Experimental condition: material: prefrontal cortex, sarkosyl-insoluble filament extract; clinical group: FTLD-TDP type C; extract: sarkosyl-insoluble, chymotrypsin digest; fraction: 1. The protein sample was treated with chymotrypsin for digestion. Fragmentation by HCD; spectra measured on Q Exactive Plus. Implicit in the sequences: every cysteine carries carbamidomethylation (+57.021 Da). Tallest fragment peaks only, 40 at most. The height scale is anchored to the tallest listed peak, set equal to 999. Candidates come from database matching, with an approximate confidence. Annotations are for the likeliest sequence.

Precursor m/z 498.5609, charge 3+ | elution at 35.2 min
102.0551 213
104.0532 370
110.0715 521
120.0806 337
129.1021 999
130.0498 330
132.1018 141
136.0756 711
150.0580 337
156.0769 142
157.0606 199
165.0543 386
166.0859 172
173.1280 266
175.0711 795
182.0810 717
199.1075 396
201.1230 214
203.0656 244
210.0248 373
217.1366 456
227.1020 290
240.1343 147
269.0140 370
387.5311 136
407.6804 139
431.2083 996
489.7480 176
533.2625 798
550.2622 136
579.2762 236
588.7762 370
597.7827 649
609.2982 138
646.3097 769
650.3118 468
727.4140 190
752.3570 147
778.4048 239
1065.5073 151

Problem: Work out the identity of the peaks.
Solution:
150.0580	y1 +M
579.2762	y4 +CRI
650.3118	y5 +A
778.4048	y6 +K
489.7480	y8²⁺ +AE
1065.5073	y9 +S
533.2625	y9²⁺
597.7827	y10²⁺ +E
646.3097	y11²⁺ +P
431.2083	y11³⁺
203.0656	b2 +DS
588.7762	y10-H2O²⁺
175.0711	a2
102.0551	immonium E
104.0532	immonium M

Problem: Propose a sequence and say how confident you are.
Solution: DSPESAEKACRIM (99%)